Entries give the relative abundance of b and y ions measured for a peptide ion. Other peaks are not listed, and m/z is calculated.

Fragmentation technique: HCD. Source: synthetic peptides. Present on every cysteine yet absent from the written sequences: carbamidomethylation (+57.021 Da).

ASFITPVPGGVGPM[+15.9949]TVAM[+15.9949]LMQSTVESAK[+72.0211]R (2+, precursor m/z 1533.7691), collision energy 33
[175.119:62] [y1]|[306.145:45] [b3]|[419.229:35] [b4]|[520.277:49] [b5]|[533.304:76] [y4]|[662.347:73] [y5]|
[862.463:38] [y7]|[949.495:93] [y8]|[1077.553:79] [y9]|[1176.074:85] [y22(2+)]|[1208.594:100] [y10]|[1321.678:42] [y11]|
[1539.750:44] [y13]

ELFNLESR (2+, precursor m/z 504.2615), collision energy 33
[175.119:17] [y1]|[243.134:20] [b2]|[252.642:1] [y4(2+)]|[262.151:55] [y2]|[309.664:1] [y5(2+)]|[383.198:1] [y6(2+)]|
[390.202:1] [b3]|[391.194:46] [y3]|[504.278:43] [y4]|[617.329:1] [b5]|[618.321:85] [y5]|[765.389:100] [y6]|
[878.473:3] [y7]

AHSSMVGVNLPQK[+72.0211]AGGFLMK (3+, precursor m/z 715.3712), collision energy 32
[147.113:100] [y1]|[209.103:7] [b2]|[278.153:3] [y2]|[296.135:11] [b3]|[335.652:2] [b7(2+)]|[385.187:15] [b8(2+)]|
[391.237:1] [y3]|[442.208:4] [b9(2+)]|[514.208:9] [b5]|[526.284:14] [y9(2+)]|[538.306:19] [y4]|[574.810:64] [y10(2+)]|
[595.327:4] [y5]|[611.306:11] [b12(2+)]|[613.276:22] [b6]|[631.352:14] [y11(2+)]|[652.349:28] [y6]|[670.298:51] [b7]|
[688.374:4] [y12(2+)]|[711.364:1] [b13(2+)]|[723.386:21] [y7]|[769.366:37] [b8]|[881.473:5] [y16(2+)]|[883.409:46] [b9]|
[923.502:19] [y8]|[968.505:12] [y18(2+)]|[996.493:20] [b10]|[999.500:2] [b19(2+)]|[1051.560:6] [y9]|[1093.546:5] [b11]|
[1148.613:59] [y10]|[1221.604:16] [b12]|[1261.697:7] [y11]|[1375.740:2] [y12]|[1848.971:1] [y17]

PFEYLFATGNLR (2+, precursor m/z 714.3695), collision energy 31
[175.119:19] [y1]|[245.128:78] [b2]|[288.203:5] [y2]|[374.171:73] [b3]|[389.714:1] [y7(2+)]|[402.246:2] [y3]|
[459.267:10] [y4]|[537.234:37] [b4]|[560.315:22] [y5]|[631.352:49] [y6]|[650.318:6] [b5]|[778.421:100] [y7]|
[797.387:1] [b6]|[868.424:2] [b7]|[891.505:36] [y8]|[969.472:1] [b8]|[1054.568:45] [y9]|[1183.611:43] [y10]|
[1330.679:14] [y11]

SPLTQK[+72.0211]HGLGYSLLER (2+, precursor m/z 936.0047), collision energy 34
[175.119:49] [y1]|[185.092:19] [b2]|[298.176:19] [b3]|[304.162:6] [y2]|[399.224:10] [b4]|[417.246:7] [y3]|
[527.282:10] [b5]|[530.330:4] [y4]|[572.809:7] [y10(2+)]|[617.362:7] [y5]|[672.867:4] [y11(2+)]|[727.398:8] [b6]|
[727.886:4] [b13(2+)]|[780.425:7] [y6]|[787.420:12] [y13(2+)]|[837.446:31] [y7]|[864.457:8] [b7]|[892.489:11] [y15(2+)]|
[921.479:6] [b8]|[950.531:14] [y8]|[1007.552:96] [y9]|[1034.563:4] [b9]|[1091.584:9] [b10]|[1144.611:100] [y10]|
[1344.727:43] [y11]|[1472.786:20] [y12]|[1573.833:17] [y13]|[1686.917:13] [y14]

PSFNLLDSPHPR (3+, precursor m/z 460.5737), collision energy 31
[136.589:1] [y2(2+)]|[175.119:41] [y1]|[185.092:41] [b2]|[205.119:8] [y3(2+)]|[253.645:18] [y4(2+)]|[272.172:53] [y2]|
[297.161:19] [y5(2+)]|[332.160:14] [b3]|[354.675:1] [y6(2+)]|[409.231:20] [y3]|[411.217:22] [y7(2+)]|[446.203:47] [b4]|
[467.759:6] [y8(2+)]|[506.283:42] [y4]|[524.780:5] [y9(2+)]|[559.287:38] [b5]|[593.315:62] [y5]|[598.315:9] [y10(2+)]|
[641.831:10] [y11(2+)]|[708.342:100] [y6]|[787.398:7] [b7]|[821.426:39] [y7]|[874.430:3] [b8]|[934.510:13] [y8]|
[971.483:1] [b9]|[1048.553:6] [y9]

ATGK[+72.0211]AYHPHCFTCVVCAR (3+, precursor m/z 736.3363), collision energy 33
[173.092:100] [b2]|[175.119:57] [y1]|[230.114:39] [b3]|[246.156:16] [y2]|[430.230:54] [b4]|[501.267:20] [b5]|
[518.254:8] [b9(2+)]|[664.330:12] [b6]|[772.339:7] [y12(2+)]|[801.389:45] [b7]|[1035.501:15] [b9]|[1172.501:8] [y9]

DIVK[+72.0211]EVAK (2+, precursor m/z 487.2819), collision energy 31
[147.113:16] [y1]|[218.150:11] [y2]|[229.118:55] [b2]|[317.218:13] [y3]|[323.692:1] [y5(2+)]|[328.187:2] [b3]|
[373.226:32] [y6(2+)]|[429.768:1] [y7(2+)]|[446.261:19] [y4]|[528.303:11] [b4]|[646.377:58] [y5]|[657.345:2] [b5]|
[745.445:100] [y6]|[756.414:1] [b6]|[827.451:1] [b7]

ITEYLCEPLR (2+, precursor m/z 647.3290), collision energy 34
[175.119:21] [y1]|[215.139:23] [b2]|[288.203:2] [y2]|[337.668:2] [y5(2+)]|[344.182:9] [b3]|[385.256:46] [y3]|
[394.210:2] [y6(2+)]|[475.742:3] [y7(2+)]|[507.245:5] [b4]|[514.298:21] [y4]|[674.329:94] [y5]|[787.413:74] [y6]|
[950.476:94] [y7]|[1079.519:100] [y8]|[1180.567:53] [y9]

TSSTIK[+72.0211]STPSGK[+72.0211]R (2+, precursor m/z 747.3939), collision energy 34
[175.119:8] [y1]|[189.087:13] [b2]|[276.119:2] [b3]|[375.235:2] [y2]|[377.167:6] [b4]|[389.203:6] [b7(2+)]|
[432.257:4] [y3]|[490.251:4] [b5]|[502.772:3] [y8(2+)]|[519.289:4] [y4]|[559.314:1] [y9(2+)]|[616.341:58] [y5]|
[690.367:2] [b6]|[717.389:26] [y6]|[804.421:96] [y7]|[1004.537:100] [y8]|[1117.621:23] [y9]|[1218.669:9] [y10]|
[1305.701:7] [y11]|[1392.733:1] [y12]

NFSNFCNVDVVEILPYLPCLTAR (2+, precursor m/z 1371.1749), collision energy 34
[175.119:15] [y1]|[262.119:13] [b2]|[349.151:8] [b3]|[717.371:53] [y6]|[830.455:8] [y7]|[1090.571:100] [y9]|
[1203.655:39] [y10]|[1316.740:17] [y11]|[1445.782:24] [y12]|[1544.850:22] [y13]|[1643.919:9] [y14]|[1758.946:16] [y15]